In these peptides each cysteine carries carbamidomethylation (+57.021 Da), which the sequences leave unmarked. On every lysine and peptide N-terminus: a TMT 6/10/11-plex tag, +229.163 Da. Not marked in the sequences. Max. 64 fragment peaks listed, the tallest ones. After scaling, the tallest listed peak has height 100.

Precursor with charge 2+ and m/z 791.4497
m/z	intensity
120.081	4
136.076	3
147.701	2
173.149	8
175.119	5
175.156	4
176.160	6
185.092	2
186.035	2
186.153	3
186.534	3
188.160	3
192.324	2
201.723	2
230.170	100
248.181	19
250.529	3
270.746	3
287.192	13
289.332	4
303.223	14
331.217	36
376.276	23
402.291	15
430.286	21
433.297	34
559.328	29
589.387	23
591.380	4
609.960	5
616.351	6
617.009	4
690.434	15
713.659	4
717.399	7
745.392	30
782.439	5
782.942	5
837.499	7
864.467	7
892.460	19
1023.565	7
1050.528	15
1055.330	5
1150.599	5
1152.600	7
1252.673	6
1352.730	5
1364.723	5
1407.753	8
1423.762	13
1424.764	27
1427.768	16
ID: TVEGEFTGVGK (confidence 99%)
Modifications: only the fixed ones
Precursor mass error: +2.1 ppm
Matched intensity: 69%
Backbone bonds with an ion: 10 of 10
Protein: 28S rRNA (uridine-N(3))-methyltransferase (SPOUT1, Q5T280)
Protein's organism: Homo sapiens
Measured neutral mass: 1580.885 Da
Order not shown by the fragments: none
Assignments:
ion	m/z
y1	376.276
y2	433.297
y4	589.387
y5	690.434
y6	837.499
y8	1023.565
y9	1152.600
b1	331.217
b2	430.286
b3	559.328
b4	616.351
b5	745.392
b6	892.460
b8	1050.528
a1	303.223
a2	402.291
a5	717.399
a6	864.467
parent-18(2+)	782.439
imm(F)	120.081
intact tag	230.170
parent-18(2+) isotope	782.942

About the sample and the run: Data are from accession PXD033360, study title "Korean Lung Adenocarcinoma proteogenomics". Source organism: Homo sapiens. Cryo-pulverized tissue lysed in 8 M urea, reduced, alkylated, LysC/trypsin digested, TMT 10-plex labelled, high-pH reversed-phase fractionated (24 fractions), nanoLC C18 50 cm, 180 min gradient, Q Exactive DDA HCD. Experimental condition: material: lung tissue; clinical group: never-smoker lung adenocarcinoma without EGFR or ALK alteration; extract: tryptic peptides, high-pH reversed-phase fraction, global proteome; fraction: 11. Digestion of the proteins employed trypsin. Measured on Q Exactive (HCD).